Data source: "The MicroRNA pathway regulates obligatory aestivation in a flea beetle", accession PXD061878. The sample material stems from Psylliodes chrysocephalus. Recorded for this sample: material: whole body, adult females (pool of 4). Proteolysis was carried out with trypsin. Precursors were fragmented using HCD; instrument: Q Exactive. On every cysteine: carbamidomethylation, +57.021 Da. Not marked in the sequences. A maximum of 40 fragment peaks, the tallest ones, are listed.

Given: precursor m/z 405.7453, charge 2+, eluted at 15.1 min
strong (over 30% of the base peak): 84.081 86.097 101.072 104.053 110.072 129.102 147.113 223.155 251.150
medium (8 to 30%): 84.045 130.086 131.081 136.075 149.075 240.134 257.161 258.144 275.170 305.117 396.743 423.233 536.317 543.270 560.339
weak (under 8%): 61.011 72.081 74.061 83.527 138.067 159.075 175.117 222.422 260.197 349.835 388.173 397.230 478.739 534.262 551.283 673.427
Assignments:
mz,ion
147.11,y1
275.17,y2
560.34,y5
673.43,y6
251.15,b2
423.23,b4
536.32,b5
129.10,y1-18
130.09,y1-17
257.16,y2-18
258.14,y2-17
223.16,a2
396.74,p-18(2+)
397.23,p-17(2+)
74.06,Imm-T
84.05,Imm-Q-17
84.08,Imm-K-17
86.10,Imm-L/I
101.07,Imm-Q
110.07,Imm-H
Suggested sequence: HLTALQK
Chance of being right: 99%
Next best: none in contention
Mods: none
Molecular formula: C36H63N11O10
Precursor mass error: +0.1 ppm
Bonds covered: 5 of 6
Observed mass: 809.476 Da
Stretches of unproven order: T3-A4